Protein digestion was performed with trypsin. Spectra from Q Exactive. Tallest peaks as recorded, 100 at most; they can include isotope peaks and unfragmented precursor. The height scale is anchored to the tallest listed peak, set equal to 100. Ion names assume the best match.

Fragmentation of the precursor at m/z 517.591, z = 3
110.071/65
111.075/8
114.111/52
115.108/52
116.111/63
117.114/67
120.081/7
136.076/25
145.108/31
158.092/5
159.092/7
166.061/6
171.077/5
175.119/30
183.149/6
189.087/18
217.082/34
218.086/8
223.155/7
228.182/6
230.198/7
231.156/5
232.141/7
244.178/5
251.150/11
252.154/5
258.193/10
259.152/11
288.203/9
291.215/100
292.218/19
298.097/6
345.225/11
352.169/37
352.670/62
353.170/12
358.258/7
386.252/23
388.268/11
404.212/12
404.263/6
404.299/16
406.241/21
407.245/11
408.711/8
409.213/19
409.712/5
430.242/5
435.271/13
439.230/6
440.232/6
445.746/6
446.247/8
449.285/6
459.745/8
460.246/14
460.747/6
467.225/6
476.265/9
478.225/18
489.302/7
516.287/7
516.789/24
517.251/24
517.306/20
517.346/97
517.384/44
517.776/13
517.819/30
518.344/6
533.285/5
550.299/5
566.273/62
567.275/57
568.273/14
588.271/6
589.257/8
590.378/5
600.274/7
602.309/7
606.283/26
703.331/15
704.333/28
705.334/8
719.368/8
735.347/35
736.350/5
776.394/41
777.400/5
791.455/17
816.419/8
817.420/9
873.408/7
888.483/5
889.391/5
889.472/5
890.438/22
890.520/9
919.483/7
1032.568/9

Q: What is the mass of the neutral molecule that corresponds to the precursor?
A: Neutral mass: 1549.751 Da; formula: (m/z − 1.00728) × 3.

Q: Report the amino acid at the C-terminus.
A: Arginine [R].

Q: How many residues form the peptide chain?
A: Residue count: 13.

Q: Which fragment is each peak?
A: 175.119 = y1; 478.225 = y4; 606.283 = y5; 719.368 = y6; 816.419 = y7; 408.711 = y7^2; 232.141 = b1; 345.225 = b2; 476.265 = b3; 533.285 = b4; 735.347 = b6; 158.092 = y1-17; 588.271 = y5-18; 589.257 = y5-17; 602.309 = b5-18; 145.108 = intact tag; 114.111 = reporter ion; 115.108 = reporter ion; 116.111 = reporter ion; 117.114 = reporter ion; 736.350 = b6 iso1

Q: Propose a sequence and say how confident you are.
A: (itraq4)-SLMGSDPLQSSER (very strong, 99%)